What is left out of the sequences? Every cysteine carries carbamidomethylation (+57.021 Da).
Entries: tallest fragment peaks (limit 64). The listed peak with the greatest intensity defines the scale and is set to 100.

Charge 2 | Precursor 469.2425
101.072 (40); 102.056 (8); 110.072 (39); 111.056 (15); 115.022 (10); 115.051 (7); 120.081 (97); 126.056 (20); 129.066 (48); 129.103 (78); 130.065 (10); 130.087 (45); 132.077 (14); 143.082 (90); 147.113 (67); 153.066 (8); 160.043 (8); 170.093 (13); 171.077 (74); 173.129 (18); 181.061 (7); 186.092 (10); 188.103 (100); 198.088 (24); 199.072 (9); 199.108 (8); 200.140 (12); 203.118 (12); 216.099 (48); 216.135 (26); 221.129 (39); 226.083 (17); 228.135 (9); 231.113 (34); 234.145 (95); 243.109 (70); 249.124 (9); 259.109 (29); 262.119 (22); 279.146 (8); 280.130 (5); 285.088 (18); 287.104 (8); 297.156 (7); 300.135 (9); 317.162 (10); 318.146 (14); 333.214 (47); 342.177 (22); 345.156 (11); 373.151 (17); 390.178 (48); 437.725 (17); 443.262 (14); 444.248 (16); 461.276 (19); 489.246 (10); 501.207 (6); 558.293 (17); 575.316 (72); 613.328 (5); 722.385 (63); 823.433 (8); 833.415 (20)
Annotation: 147.113 y1+; 234.145 y2+; 333.214 y3+; 461.276 y4+; 575.316 y5+; 722.385 y6+; 823.433 y7+; 216.099 b2+; 129.103 y1-H2O+; 130.087 y1-NH3+; 216.135 y2-H2O+; 443.262 y4-H2O+; 444.248 y4-NH3+; 558.293 y5-NH3+; 198.088 b2-H2O+; 199.072 b2-NH3+; 345.156 b3-H2O+; 188.103 a2+; 200.140 int. QV-CO; 221.129 int. TF-CO; 228.135 int. QV; 231.113 int. TF-H2O; 243.109 int. NQ; 249.124 int. TF; 262.119 int. FN; 342.177 int. NQV; 390.178 int. FNQ; 489.246 int. FNQV; 101.072 immonium Q; 120.081 immonium F
Peptide call: NTFNQVSK
Assignment confidence: 0.99
Modified residues: none; Formula: C40H64N12O14; Explained intensity: 66%; Bond coverage: 7 of 7; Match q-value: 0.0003; Protein: Fibrinogen alpha chain (FGA, A0A3Q2HTG2); Location: 122-129; Measured neutral mass: 936.470 Da; Specificity: one end was not made by the enzyme; Order not fixed by the main ion series: none

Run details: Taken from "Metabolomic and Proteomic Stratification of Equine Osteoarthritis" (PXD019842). In terms of species, the sample is from Equus caballus. The protease used was trypsin. Run on Q Exactive.